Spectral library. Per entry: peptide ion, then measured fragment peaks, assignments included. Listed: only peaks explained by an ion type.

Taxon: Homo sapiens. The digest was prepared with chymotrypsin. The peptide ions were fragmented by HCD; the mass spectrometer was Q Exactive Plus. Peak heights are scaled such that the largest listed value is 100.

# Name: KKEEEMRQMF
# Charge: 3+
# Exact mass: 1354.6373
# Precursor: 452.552
| mass | intensity | assignment |
| --- | --- | --- |
| 101.071 | 18 | imm. Q |
| 102.055 | 9 | imm. E |
| 104.053 | 32 | imm. M |
| 120.081 | 100 | imm. F |
| 129.102 | 42 | b2++ |
| 166.086 | 65 | y1 |
| 240.170 | 5 | b2-NH3 |
| 257.197 | 4 | b2 |
| 457.723 | 9 | b7-NH3++ |
| 466.234 | 19 | b7++ |
| 521.259 | 6 | b8-H2O++ |
| 521.753 | 32 | b8-NH3++ |
| 530.265 | 47 | b8++ |
| 581.285 | 10 | y4 |
| 595.786 | 19 | b9++ |
| 712.326 | 8 | y5 |
Probability: 0.99